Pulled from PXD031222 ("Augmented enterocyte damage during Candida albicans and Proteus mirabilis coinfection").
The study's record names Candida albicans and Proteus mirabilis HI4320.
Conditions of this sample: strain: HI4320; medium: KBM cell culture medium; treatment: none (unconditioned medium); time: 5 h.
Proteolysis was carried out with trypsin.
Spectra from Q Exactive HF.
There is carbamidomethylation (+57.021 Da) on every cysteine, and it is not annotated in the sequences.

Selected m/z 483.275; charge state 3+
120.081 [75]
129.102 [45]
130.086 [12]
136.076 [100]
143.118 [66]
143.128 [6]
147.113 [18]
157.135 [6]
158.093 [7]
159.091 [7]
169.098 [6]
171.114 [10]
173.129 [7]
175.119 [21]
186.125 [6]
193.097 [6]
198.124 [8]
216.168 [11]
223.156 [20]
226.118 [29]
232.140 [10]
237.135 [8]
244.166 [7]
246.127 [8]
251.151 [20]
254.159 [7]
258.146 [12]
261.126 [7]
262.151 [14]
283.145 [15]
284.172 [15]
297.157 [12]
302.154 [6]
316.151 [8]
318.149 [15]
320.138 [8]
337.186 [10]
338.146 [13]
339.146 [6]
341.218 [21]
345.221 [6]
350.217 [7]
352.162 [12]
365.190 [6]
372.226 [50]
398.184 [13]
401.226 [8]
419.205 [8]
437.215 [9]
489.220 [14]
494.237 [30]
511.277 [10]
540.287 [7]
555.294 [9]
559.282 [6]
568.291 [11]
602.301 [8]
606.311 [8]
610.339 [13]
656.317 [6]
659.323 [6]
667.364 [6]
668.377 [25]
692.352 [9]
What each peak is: 143.118: a2, 372.226: y3, 129.102: y1-H2O, 668.377: y6, 147.113: y1, 318.149: b3, 398.184: internal M(+15.99)IH, 297.157: internal PAQ, 258.146: y2-NH3, 130.086: y1-NH3, 568.291: b5, 171.114: b2, 350.217: internal HLV
Interpretation: GIM(+15.99)IHLVPAQPQK
Match probability: 0.98
Next best: nothing close
Mods: oxidation on M3
Elemental formula: C65H110N18O17S
Share of listed intensity explained: 30%
Cleavages seen: 6 of 12
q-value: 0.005
Protein match: Protease 3 (ptrA, B4F2F8)
Taxon: Proteus mirabilis